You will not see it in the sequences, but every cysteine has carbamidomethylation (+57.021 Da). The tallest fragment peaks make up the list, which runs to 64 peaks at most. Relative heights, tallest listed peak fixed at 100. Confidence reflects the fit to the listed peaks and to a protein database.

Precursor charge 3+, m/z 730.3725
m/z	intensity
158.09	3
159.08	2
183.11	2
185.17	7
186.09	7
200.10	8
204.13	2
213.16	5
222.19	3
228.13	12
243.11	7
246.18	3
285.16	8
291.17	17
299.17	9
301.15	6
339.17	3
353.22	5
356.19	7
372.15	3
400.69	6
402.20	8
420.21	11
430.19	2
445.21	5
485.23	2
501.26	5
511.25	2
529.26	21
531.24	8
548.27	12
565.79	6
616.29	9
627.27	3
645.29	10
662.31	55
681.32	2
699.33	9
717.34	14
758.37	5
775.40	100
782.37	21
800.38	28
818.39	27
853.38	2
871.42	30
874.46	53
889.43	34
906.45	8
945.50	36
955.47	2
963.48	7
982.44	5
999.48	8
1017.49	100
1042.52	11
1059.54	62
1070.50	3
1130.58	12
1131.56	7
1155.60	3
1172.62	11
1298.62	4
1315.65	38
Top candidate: KGDEVSTTAQINAVINQESGK
Confidence: 0.99
Calculated monoisotopic mass: 2188.0972 Da
Error: -0.7 ppm
Neutral mass: 2188.096 Da
Explained peaks:
158.09	3	int NA-CO
159.08	2	?
183.11	2	?
185.17	7	int VI-CO
186.09	7	int NA
200.10	8	int AQ
204.13	2	y2+
213.16	5	int VI
222.19	3	?
228.13	12	int IN
243.11	7	int NQ
246.18	3	?
285.16	8	int NAV
291.17	17	y3+
299.17	9	int INA
301.15	6	b3+
339.17	3	?
353.22	5	?
356.19	7	int QIN
372.15	3	int NQE
400.69	6	b8-H2O++
402.20	8	y4-H2O+
420.21	11	y4+
430.19	2	b4+
445.21	5	b9++
485.23	2	?
501.26	5	?
511.25	2	b5-H2O+
529.26	21	b5+
531.24	8	y5-NH3+
548.27	12	y5+
565.79	6	b11++
616.29	9	b6+
627.27	3	?
645.29	10	y6-NH3+
662.31	55	y6+
681.32	2	?
699.33	9	b7-H2O+
717.34	14	b7+
758.37	5	y7-NH3+
775.40	100	y7+
782.37	21	?
800.38	28	b8-H2O+
818.39	27	b8+
853.38	2	?
871.42	30	b9-H2O+
874.46	53	y8+
889.43	34	b9+
906.45	8	?
945.50	36	y9+
955.47	2	?
963.48	7	?
982.44	5	?
999.48	8	b10-H2O+
1017.49	100	b10+
1042.52	11	y10-NH3+
1059.54	62	y10+
1070.50	3	?
1130.58	12	b11+
1131.56	7	?
1155.60	3	y11-NH3+
1172.62	11	y11+
1298.62	4	b13-NH3+
1315.65	38	b13+

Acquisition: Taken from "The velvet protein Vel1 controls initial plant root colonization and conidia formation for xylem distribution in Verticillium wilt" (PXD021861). Source species: Verticillium dahliae JR2. Sample conditions: strain: JR2; material: mycelium; medium: potato dextrose medium; time: 72 h growth; extract: GFP-Trap affinity pull-down. The proteins had been digested by trypsin. The mass spectrometer used for acquisition was Q Exactive HF. Charge deconvolution was applied to those fragments whose charge was readable.